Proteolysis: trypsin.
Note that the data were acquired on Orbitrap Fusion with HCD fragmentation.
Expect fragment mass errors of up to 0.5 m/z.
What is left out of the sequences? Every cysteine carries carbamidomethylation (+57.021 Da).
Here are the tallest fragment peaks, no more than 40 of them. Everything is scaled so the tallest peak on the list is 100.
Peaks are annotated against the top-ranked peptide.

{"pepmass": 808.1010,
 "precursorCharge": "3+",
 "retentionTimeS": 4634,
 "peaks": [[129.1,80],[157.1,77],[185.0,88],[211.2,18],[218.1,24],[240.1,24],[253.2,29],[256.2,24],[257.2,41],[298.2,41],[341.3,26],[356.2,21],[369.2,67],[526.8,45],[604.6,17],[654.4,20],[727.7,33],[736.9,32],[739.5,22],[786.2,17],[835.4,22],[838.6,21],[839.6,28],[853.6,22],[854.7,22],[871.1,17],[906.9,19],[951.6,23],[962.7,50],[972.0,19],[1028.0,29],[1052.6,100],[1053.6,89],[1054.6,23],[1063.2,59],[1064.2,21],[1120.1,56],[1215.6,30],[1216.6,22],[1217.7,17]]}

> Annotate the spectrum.
218.1 y(2), 1052.6 y(10), 526.8 y(10)^2, 1215.6 y(11), 786.2 y(14)^2, 906.9 y(16)^2, 1028.0 y(18)^2, 1063.2 y(19)^2, 185.0 b(2), 298.2 b(3), 369.2 b(4), 739.5 b(7), 951.6 b(9), 604.6 b(11)^2, 129.1 y(1)-H2O, 835.4 b(8)-NH3, 157.1 a(2), 341.3 a(4), 1216.6 y(11) iso1

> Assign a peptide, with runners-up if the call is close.
ALIALQELVQKYPTSEYAADAK - secure, 99%